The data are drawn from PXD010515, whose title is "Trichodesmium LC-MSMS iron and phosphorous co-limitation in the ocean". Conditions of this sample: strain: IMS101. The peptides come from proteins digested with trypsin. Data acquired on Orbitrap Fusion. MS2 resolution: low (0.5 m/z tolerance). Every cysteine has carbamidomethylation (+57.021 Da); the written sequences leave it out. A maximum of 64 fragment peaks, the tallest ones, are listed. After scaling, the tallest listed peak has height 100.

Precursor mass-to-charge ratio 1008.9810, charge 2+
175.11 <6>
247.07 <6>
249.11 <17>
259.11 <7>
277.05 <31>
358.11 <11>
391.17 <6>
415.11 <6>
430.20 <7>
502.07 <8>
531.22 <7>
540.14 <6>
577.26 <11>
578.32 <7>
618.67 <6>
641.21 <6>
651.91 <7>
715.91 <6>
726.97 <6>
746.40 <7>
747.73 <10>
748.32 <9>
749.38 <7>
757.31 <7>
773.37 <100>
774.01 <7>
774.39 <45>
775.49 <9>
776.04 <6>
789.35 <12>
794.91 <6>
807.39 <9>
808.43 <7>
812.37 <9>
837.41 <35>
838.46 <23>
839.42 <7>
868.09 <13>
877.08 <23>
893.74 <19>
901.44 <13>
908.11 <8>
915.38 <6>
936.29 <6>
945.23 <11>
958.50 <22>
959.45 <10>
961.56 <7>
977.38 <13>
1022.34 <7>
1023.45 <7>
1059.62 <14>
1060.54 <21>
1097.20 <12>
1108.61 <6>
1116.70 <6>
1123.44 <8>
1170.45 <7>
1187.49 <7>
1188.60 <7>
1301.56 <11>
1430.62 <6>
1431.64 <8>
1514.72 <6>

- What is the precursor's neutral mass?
  M = (m/z − 1.00728) × 2 = 2015.947 Da.

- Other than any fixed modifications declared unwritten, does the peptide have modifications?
  Yes, the peptide carries oxidation on M4 and oxidation on M16.

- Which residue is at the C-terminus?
  Arginine (R).

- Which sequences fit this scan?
  EFVM(+15.99)ENQTGKPVFTAM(+15.99)R
Estimated confidence: firm
Close rivals: none close

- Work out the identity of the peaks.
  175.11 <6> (y1)
247.07 <6> (?)
249.11 <17> (a2)
259.11 <7> (b2-H2O)
277.05 <31> (b2)
358.11 <11> (b3-H2O)
391.17 <6> (?)
415.11 <6> (?)
430.20 <7> (?)
502.07 <8> (?)
531.22 <7> (?)
540.14 <6> (?)
577.26 <11> (?)
578.32 <7> (?)
618.67 <6> (?)
641.21 <6> (y5)
651.91 <7> (?)
715.91 <6> (?)
726.97 <6> (?)
746.40 <7> (?)
747.73 <10> (y13^2)
748.32 <9> (b6-H2O)
749.38 <7> (?)
757.31 <7> (?)
773.37 <100> (?)
774.01 <7> (?)
774.39 <45> (?)
775.49 <9> (?)
776.04 <6> (?)
789.35 <12> (?)
794.91 <6> (?)
807.39 <9> (?)
808.43 <7> (?)
812.37 <9> (y14-H2O^2)
837.41 <35> (y7)
838.46 <23> (y7+i)
839.42 <7> (?)
868.09 <13> (?)
877.08 <23> (?)
893.74 <19> (?)
901.44 <13> (?)
908.11 <8> (?)
915.38 <6> (?)
936.29 <6> (?)
945.23 <11> (?)
958.50 <22> (?)
959.45 <10> (?)
961.56 <7> (?)
977.38 <13> (b8-H2O)
1022.34 <7> (?)
1023.45 <7> (?)
1059.62 <14> (?)
1060.54 <21> (?)
1097.20 <12> (?)
1108.61 <6> (?)
1116.70 <6> (?)
1123.44 <8> (y10)
1170.45 <7> (?)
1187.49 <7> (?)
1188.60 <7> (?)
1301.56 <11> (?)
1430.62 <6> (?)
1431.64 <8> (?)
1514.72 <6> (?)